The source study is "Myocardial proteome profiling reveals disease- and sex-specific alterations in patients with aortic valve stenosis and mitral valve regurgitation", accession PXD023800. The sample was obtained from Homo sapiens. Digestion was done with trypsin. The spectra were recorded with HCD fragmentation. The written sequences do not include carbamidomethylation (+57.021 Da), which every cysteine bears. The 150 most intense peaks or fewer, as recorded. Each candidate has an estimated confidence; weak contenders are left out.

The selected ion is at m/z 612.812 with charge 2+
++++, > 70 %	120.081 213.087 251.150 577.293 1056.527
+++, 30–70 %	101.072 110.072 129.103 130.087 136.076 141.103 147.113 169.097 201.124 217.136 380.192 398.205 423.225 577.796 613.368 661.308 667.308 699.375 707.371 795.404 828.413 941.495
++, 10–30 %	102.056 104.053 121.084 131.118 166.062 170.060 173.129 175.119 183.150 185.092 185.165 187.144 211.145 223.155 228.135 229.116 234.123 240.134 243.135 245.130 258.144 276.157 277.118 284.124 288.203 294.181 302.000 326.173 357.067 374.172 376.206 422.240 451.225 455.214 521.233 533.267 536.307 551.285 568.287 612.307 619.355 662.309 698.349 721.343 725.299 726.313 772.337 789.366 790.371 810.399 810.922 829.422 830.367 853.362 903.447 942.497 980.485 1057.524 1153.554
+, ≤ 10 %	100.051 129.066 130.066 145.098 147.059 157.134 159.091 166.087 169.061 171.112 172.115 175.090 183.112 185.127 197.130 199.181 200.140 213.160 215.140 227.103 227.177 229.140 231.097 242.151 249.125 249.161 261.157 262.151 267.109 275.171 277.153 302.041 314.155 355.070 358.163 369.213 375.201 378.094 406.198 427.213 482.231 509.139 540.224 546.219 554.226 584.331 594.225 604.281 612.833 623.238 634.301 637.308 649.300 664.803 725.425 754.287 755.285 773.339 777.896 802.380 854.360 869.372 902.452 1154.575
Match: APDLEYLFEK (firm, 99%)
Elemental formula: C58H85N11O18; Calculated mass: 1223.6074 Da; Intensity explained: 38%; Backbone bonds with an ion: 9 of 9; Protein match: Succinate dehydrogenase assembly factor 2, mitochondrial (SDHAF2, Q9NX18); Taxon: Homo sapiens; Precursor neutral mass: 1223.609 Da
Fragment annotation:
  102.056 Imm-E
  120.081 Imm-F
  121.084 Imm-F isotope
  129.103 y1-H2O
  130.087 y1-NH3
  136.076 Imm-Y
  141.103 a2
  147.113 y1
  169.097 b2
  258.144 y2-H2O
  276.157 y2
  284.124 b3
  326.173 int PDL
  358.163 int DLE
  406.198 y3-NH3
  423.225 y3
  455.214 int PDLE
  536.307 y4
  568.287 y9-H2O++
  577.293 y9++
  577.796 y9++ isotope
  699.375 y5
  810.399 y6-H2O
  828.413 y6
  829.422 y6 isotope
  941.495 y7
  942.497 y7 isotope
  1056.527 y8
  1057.524 y8 isotope